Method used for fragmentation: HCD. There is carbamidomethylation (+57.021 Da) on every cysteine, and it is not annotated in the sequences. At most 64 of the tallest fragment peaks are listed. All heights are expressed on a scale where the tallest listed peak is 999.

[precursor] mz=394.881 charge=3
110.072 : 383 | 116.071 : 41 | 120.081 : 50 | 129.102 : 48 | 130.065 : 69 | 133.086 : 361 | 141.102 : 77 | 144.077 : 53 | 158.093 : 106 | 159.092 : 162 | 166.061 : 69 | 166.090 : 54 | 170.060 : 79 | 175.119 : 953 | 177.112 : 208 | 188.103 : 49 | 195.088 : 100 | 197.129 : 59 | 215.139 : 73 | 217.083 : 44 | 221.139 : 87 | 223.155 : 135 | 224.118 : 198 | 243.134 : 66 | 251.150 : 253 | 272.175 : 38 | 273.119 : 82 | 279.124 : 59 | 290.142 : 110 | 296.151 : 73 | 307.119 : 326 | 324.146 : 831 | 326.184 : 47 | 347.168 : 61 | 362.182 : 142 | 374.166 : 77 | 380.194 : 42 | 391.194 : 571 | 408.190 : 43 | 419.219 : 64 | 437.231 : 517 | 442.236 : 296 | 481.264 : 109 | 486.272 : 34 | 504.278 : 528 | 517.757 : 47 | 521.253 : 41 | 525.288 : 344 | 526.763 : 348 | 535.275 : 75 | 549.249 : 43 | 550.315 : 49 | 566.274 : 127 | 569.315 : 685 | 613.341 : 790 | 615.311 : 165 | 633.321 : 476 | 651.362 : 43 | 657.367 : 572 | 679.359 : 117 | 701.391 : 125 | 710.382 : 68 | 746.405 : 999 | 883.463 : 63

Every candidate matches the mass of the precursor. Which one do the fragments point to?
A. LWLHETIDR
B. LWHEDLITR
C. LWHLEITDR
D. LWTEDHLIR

C (LWHLEITDR). Match counts for b and y ions: 9 for A, 7 for B, 11 for C and 4 for D.

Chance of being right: 99%
Annotation: y(1) +R (175.119); y(3) +TD (391.194); y(4) +I (504.278); y(5) +E (633.321); y(6) +L (746.405); y(7) +H (883.463); y(7)++ (442.236); y(8)++ +W (535.275); b(3) +LWH (437.231); b(4) +L (550.315); b(5) +E (679.359); y(1)-NH3 (158.093); y(2)-NH3 (273.119); y(3)-NH3 (374.166); y(4)-H2O (486.272); y(5)-H2O (615.311); y(8)-NH3++ (526.763); b(3)-H2O (419.219); a(2) (272.175); a(5) (651.362); internal IT-H2O (197.129); internal IT (215.139); internal TD (217.083); internal HL-CO (223.155); internal LE (243.134); internal HL (251.150); internal WH-CO (296.151); internal WH (324.146); internal HLE-H2O (362.182); internal HLE (380.194); internal WHLE (566.274); imm H (110.072); imm W (159.092)